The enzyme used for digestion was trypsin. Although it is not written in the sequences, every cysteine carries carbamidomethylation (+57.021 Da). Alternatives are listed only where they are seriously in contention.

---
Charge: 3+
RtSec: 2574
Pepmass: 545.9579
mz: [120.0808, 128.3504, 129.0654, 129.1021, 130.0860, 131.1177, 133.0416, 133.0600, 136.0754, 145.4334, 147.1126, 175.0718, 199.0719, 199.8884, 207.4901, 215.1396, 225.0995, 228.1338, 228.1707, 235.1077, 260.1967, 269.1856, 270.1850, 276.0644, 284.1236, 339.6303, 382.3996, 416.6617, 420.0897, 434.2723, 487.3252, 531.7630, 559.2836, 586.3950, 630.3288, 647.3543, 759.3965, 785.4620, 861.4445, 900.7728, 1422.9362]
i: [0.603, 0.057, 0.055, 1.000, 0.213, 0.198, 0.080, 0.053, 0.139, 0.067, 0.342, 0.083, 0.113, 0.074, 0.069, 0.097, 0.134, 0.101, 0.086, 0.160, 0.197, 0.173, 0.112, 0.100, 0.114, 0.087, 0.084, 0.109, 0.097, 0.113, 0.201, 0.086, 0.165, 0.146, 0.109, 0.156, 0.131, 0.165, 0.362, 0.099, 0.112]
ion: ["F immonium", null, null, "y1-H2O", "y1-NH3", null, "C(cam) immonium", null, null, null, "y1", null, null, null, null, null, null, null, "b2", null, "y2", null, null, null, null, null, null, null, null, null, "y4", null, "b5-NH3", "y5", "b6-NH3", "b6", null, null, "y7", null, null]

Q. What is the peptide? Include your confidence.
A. KVSFNAQDCVNILK
ID confidence: 0.99
Could also be: none in contention

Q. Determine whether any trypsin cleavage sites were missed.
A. 1 (after K1).